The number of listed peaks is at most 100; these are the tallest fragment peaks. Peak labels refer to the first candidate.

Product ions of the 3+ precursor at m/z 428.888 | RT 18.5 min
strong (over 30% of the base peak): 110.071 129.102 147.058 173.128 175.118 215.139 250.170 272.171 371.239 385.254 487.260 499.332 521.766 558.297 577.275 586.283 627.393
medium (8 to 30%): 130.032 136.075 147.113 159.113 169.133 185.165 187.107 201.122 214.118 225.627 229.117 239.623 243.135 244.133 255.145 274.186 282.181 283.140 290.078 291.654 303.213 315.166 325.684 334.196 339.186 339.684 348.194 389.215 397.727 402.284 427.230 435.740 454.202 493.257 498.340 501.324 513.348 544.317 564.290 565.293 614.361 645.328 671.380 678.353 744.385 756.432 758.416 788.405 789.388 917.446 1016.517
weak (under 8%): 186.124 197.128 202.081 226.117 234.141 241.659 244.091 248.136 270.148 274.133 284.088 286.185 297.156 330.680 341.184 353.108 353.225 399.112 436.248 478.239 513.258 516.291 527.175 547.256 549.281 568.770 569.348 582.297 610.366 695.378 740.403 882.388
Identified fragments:
m/z 175.118: y1+
m/z 272.171: y2+
m/z 385.254: y3+
m/z 513.348: y4+
m/z 627.393: y5+
m/z 756.432: y6+
m/z 435.740: y7++
m/z 493.257: y8++
m/z 521.766: y9++
m/z 586.283: y10++
m/z 243.135: b2+
m/z 255.145: y2-NH3+
m/z 610.366: y5-NH3+
m/z 427.230: y7-NH3++
m/z 513.258: y9-NH3++
m/z 577.275: y10-H2O++
m/z 882.388: b8-H2O+
m/z 547.256: b10-NH3++
m/z 215.139: a2+
Possible peptides:
1. IEGDNENKLPR (99%)
Elemental formula: C53H89N17O20
Matched intensity: 29%
Backbone bonds with an ion: 10 of 10
Taxon: Homo sapiens
Observed mass: 1283.642 Da
Residues the ladder does not order: none

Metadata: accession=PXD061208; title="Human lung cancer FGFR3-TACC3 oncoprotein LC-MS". organism=Homo sapiens. Experimental condition: strain: A549; material: cell lysate immunoprecipitate; genotype: FGFR3 overexpression; extract: anti-FLAG immunoprecipitation. Peptides were produced with trypsin as the protease. Note that the data were acquired on Orbitrap Exploris 480 with HCD fragmentation.